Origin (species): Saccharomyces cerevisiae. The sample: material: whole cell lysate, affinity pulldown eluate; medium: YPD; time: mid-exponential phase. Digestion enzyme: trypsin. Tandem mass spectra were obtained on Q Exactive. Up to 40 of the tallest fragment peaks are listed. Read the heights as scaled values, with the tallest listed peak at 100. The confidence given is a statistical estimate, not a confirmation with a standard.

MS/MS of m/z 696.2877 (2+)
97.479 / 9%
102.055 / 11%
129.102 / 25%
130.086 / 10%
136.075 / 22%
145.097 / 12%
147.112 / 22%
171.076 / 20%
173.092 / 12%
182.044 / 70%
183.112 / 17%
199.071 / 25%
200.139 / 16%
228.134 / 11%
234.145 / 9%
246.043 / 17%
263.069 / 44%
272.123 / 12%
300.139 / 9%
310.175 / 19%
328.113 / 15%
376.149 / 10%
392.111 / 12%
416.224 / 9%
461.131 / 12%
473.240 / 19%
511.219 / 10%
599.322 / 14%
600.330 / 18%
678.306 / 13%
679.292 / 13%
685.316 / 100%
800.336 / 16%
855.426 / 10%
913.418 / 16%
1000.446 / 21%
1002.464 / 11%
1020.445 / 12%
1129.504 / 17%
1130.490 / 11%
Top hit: DM(+15.99)ESLDPDYYK 0.99
Mods: oxidation on M2
Theoretical neutral mass: 1390.5599 Da
Precursor error: +0.7 ppm
Cleavages seen: 8 of 10
Precursor neutral mass: 1390.561 Da
Stretches of unproven order: D1-M2, P7-D8
Ion assignments:
147.112 y1
310.175 y2
473.240 y3
685.316 y5
800.336 y6
913.418 y7
1000.446 y8
1129.504 y9
263.069 b2
392.111 b3
129.102 y1-H2O
130.086 y1-NH3
199.071 b2-CH4SO
328.113 b3-CH4SO
461.131 b4-H2O
376.149 internal PDY
102.055 immonium E
136.075 immonium Y